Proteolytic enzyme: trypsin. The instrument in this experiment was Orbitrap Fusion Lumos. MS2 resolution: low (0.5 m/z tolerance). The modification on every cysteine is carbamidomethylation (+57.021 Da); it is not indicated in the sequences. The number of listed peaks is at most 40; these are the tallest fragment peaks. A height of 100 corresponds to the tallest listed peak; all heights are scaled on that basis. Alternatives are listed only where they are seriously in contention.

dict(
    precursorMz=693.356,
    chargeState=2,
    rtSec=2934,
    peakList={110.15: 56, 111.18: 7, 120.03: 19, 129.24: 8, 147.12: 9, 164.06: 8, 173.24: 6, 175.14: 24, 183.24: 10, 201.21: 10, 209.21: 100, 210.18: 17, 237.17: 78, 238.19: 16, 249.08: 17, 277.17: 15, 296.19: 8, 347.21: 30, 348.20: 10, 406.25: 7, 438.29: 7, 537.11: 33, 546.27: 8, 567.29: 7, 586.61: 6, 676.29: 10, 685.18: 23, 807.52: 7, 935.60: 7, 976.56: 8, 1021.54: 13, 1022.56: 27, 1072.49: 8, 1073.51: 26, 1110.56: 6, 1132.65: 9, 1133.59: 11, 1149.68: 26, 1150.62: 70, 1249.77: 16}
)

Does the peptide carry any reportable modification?
Nope.

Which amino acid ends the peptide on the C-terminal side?
Arginine, i.e. R.

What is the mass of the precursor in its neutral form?
Mass (neutral) 1384.697 Da, computed as (m/z − 1.00728) × 2.

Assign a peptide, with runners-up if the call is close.
HVQSQLFSFHR (very strong, 99%)

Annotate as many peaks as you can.
y1: 175.14
y4: 546.27
y8: 1021.54
y9: 1149.68
b2: 237.17
y9-NH3: 1132.65
a2: 209.21
b3-H2O or y5++: 347.21
b6-NH3 or y5-NH3: 676.29
precursor-NH3++: 685.18
immonium F: 120.03

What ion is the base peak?
What appears at m/z 209.21 is a2, namely the first 2 residues (HV), charge 1+, minus CO.

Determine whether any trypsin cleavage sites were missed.
None present.

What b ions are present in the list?
b2.

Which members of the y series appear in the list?
y1, y4, y8 and y9.